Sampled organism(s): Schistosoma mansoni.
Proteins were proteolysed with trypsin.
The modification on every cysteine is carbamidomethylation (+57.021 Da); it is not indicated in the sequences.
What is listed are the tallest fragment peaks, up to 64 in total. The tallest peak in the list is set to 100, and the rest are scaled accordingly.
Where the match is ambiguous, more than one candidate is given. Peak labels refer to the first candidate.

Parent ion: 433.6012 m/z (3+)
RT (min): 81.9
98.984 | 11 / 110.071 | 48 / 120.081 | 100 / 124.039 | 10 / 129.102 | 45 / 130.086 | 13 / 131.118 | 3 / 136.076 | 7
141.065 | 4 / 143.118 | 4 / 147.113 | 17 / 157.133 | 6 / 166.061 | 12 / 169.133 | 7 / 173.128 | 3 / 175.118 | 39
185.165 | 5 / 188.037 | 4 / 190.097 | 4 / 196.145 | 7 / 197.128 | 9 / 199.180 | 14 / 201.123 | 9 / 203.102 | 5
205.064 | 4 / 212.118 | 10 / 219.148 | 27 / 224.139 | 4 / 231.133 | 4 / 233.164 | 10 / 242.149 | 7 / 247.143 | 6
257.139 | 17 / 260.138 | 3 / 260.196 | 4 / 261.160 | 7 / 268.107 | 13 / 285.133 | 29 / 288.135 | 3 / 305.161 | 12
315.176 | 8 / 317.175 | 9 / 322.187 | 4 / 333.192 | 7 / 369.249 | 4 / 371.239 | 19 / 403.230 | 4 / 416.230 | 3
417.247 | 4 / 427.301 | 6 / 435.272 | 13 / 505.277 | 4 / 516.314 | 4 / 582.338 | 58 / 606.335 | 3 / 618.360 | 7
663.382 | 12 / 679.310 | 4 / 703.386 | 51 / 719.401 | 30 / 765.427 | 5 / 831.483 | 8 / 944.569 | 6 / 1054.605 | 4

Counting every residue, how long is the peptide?
Residues: 11.

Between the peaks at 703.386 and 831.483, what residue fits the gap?
A gap of 128.097 fits lysine (K), residue mass 128.095.

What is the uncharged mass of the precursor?
1297.782 Da, found by subtracting 1.00728 from the m/z and multiplying the difference by 3.

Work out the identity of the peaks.
175.118	y1 +R
606.335	y5
703.386	y6 +P
831.483	y7 +K
944.569	y8 +L
199.180	a2
120.081	immonium F

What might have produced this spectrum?
ILQLKPFQGVR 99%

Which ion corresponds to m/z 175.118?
The ion y1 gives the peak at m/z 175.118; it corresponds to the last residue (R), charge 1+.

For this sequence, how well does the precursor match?
Calculated m/z: 433.6030; error: -4.1 ppm.

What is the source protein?
2'-phosphotransferase (A0A5K4ECQ7), residues 178 to 188; it is shared, with other genes numbering 1.

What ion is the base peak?
The ion immonium F accounts for m/z 120.081: the immonium ion of phenylalanine.